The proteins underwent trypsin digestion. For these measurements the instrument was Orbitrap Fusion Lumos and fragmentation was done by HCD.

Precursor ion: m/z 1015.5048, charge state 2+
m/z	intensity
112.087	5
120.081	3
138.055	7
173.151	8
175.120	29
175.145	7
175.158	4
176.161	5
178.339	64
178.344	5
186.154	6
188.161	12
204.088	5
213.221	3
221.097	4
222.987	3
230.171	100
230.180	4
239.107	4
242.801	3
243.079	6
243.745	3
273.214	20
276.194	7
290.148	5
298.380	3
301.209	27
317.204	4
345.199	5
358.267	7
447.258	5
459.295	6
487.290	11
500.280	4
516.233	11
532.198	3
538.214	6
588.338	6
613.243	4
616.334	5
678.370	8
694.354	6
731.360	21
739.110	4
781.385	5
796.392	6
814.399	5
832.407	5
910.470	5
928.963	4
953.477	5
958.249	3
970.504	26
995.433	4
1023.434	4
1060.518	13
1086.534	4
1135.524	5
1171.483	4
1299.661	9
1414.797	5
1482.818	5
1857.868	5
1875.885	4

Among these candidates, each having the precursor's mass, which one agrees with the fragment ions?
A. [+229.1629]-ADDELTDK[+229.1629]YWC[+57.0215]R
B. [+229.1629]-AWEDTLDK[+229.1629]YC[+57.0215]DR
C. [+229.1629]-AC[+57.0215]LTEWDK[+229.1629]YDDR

[+229.1629]-AWEDTLDK[+229.1629]YC[+57.0215]DR, option B. Matched b and y ions per candidate: 2 for A, 11 for B and 3 for C.

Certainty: 99%
Fragment assignments: Imm-R-NH3 = 112.087 | y1 = 175.120 | intact tag = 230.171 | a1 = 273.214 | y2 = 290.148 | b1 = 301.209 | a2 = 459.295 | b2 = 487.290 | a3 = 588.338 | y4 = 613.243 | b3 = 616.334 | b4 = 731.360 | int(DK[+229.1629]YC[+57.0215]) = 796.392 | b5-H2O = 814.399 | b5 = 832.407 | y5-NH3 = 953.477 | y5 = 970.504 | b7 = 1060.518 | y8 = 1299.661